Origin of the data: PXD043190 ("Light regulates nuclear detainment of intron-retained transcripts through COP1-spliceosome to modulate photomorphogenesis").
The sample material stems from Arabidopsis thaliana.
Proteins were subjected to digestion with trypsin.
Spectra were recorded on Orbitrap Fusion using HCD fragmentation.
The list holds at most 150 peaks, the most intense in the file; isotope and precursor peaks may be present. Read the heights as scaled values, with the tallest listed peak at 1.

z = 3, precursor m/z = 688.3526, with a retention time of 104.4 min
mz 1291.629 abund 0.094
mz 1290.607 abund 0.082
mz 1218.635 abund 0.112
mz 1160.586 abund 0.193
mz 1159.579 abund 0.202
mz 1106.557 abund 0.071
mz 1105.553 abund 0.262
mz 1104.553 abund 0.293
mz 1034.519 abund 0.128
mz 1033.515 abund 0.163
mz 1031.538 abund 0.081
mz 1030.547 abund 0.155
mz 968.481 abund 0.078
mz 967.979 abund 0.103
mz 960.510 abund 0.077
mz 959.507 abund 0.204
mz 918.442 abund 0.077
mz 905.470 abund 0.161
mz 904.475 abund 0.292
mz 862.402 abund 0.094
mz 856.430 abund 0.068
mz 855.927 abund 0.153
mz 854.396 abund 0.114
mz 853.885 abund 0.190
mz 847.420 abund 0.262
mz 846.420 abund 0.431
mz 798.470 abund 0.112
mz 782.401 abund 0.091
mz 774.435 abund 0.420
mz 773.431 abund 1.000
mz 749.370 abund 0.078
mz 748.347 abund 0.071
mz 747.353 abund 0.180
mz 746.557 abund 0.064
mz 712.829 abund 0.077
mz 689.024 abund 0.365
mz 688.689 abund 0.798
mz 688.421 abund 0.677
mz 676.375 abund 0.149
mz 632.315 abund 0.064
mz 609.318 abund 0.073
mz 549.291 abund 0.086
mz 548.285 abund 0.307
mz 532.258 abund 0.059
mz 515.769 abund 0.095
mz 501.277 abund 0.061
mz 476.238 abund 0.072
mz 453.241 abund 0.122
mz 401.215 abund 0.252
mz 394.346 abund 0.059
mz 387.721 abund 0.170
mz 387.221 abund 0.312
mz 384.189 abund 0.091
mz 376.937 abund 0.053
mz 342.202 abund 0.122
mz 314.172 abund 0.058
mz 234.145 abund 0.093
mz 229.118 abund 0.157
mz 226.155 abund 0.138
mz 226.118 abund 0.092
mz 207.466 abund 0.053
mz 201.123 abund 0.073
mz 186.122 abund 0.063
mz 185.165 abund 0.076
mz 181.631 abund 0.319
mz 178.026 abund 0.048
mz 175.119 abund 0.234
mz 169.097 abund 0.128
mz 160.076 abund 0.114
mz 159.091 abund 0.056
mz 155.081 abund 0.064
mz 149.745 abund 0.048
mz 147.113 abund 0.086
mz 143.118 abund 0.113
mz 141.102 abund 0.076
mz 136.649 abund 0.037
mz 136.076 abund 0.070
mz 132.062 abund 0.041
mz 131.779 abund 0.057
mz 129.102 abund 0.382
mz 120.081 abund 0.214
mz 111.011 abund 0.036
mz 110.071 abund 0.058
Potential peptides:
1. KGPAFMDVLAEMPKFPER - firm, 99%
Formula: C94H147N23O25S2; Mass error: -1.0 ppm; Matched intensity: 55%; Cleavages seen: 14 of 17; Observed mass: 2062.036 Da
Ions assigned: 120.081 -> Imm-F | 155.081 -> internal GP | 169.097 -> b2-NH3 | 175.119 -> y1 | 186.122 -> b2 | 226.118 -> internal GPA | 226.155 -> internal PK | 314.172 -> internal LAE | 384.189 -> y3-NH3 | 387.221 -> y6++ | 387.721 -> y6++ 13C | 401.215 -> y3 | 501.277 -> b5 | 515.769 -> b10++ | 548.285 -> y4 | 549.291 -> y4 13C | 609.318 -> y10++ | 632.315 -> b6 | 676.375 -> y5 | 747.353 -> b7 | 749.370 -> b14-H2O++ | 773.431 -> y6 | 774.435 -> y6 13C | 846.420 -> b8 | 847.420 -> b8 13C | 904.475 -> y7 | 959.507 -> b9 | 960.510 -> b9 13C | 967.979 -> y17++ | 968.481 -> y17++ 13C | 1030.547 -> b10 | 1033.515 -> y8 | 1034.519 -> y8 13C | 1104.553 -> y9 | 1105.553 -> y9 13C | 1106.557 -> y9 13C2 | 1159.579 -> b11 | 1160.586 -> b11 13C | 1290.607 -> b12